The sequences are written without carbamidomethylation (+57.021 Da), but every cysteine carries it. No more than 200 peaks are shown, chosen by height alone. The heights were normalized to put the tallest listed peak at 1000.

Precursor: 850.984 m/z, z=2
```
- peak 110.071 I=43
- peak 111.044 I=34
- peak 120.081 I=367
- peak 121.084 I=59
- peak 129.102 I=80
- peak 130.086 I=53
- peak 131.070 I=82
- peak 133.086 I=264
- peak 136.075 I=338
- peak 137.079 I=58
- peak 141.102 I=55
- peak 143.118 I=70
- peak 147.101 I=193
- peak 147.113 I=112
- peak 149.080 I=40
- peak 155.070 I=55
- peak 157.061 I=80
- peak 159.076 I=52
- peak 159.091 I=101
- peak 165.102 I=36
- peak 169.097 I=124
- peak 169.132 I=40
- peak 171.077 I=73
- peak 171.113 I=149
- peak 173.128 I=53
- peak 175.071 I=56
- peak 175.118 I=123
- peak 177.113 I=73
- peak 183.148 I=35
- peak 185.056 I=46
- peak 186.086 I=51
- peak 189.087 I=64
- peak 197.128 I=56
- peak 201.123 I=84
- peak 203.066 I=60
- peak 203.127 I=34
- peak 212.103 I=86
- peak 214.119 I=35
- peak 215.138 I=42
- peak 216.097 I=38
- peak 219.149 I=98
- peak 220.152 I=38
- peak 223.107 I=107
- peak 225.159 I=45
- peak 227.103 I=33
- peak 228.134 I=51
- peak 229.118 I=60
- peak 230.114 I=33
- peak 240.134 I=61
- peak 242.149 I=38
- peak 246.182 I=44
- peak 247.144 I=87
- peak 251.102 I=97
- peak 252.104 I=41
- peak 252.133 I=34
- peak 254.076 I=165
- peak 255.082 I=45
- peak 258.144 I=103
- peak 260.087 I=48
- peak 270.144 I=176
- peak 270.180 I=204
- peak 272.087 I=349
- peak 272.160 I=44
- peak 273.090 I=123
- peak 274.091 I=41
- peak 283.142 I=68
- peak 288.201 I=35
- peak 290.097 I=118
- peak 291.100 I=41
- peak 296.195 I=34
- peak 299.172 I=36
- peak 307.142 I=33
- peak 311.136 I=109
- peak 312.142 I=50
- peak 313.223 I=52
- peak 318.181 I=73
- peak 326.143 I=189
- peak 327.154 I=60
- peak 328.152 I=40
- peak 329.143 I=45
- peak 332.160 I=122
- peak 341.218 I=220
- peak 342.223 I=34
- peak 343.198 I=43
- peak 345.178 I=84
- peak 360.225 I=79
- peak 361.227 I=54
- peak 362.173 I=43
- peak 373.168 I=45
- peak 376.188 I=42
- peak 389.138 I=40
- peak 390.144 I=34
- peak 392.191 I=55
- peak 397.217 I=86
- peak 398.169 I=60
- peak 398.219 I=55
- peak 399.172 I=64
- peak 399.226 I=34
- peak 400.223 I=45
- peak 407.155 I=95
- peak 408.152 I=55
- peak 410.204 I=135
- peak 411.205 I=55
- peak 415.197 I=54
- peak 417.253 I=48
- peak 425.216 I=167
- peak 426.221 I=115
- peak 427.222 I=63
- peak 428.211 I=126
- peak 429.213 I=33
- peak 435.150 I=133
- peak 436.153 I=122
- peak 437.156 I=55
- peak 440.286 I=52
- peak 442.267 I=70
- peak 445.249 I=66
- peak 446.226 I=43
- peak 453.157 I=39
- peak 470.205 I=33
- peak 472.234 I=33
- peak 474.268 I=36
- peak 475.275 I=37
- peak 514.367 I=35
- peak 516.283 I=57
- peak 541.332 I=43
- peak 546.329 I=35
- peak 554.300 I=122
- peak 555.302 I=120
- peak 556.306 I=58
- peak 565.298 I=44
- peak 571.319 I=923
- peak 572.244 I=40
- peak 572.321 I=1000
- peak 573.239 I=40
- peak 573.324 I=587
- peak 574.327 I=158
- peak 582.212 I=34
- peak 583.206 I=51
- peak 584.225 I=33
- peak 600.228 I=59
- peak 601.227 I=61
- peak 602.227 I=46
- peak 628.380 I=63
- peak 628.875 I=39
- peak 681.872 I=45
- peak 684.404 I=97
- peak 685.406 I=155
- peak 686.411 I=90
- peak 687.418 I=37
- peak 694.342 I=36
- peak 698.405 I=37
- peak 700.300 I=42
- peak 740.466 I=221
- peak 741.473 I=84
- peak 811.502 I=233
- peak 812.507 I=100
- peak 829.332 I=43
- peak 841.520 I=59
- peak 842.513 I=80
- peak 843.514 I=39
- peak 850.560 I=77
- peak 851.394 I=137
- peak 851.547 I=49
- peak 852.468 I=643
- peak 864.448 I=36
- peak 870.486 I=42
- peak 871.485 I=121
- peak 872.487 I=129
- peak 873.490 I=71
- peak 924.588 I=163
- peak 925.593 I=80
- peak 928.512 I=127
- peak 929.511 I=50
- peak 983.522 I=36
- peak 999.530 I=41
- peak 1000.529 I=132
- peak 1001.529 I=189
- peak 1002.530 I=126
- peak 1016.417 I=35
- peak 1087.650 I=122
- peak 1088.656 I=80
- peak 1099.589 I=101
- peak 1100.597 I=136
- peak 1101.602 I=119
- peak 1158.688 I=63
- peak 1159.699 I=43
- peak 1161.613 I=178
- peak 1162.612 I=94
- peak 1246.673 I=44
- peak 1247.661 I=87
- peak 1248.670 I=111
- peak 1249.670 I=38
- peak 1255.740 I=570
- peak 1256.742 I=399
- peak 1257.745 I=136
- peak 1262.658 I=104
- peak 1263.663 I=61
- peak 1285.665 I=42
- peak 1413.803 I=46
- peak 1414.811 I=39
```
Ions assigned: y1 +R (175.118), y2 +L (288.201), y4 +IL (514.367), y6 +PE (740.466), y7 +A (811.502), y8 +I (924.588), y9 +Y (1087.650), y10 +A (1158.688), y11 +P (1255.740), y13 +GT (1413.803), b2 +ST (189.087), b4 +VG (345.178), b5 +T (446.226), y13-H2O^2 (698.405), b2-H2O (171.077), b3-H2O (270.144), b5-H2O (428.211), imm(Y) (136.075), imm(Y)+i (137.079), b5-H2O+i (429.213), y6+i (741.473), y7+i (812.507), y8+i (925.593), y9+i (1088.656), y10+i (1159.699), y11+i (1256.742), y11+2i (1257.745), y13+i (1414.811)
Peptide call: STVGTPAYIAPEILLR, 0.99
Molecular formula: C78H129N19O23 | Calculated mass: 1699.9509 Da | Share of listed intensity explained: 18% | Bonds covered: 12 of 15 | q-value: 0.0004 | Precursor neutral mass: 1699.953 Da

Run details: The biological material was derived from Arabidopsis thaliana. The study looks for proteins that interact with QQS in Arabidopsis anthers at flower stages 12-15. Anthers from plants overexpressing tagged QQS (35S:QQS-Flag or 35S:QQS-GFP) and from wild type were immunoprecipitated with anti-FLAG or anti-GFP and analysed by MS. Wild type serves as the background control for each tag. The sample: material: anthers; time: flower stage 12-15; genotype: QQS overexpression (35S:QQS-GFP); extract: anti-GFP immunoprecipitation. The sample was digested using trypsin. MS/MS on LTQ, fragmentation by HCD.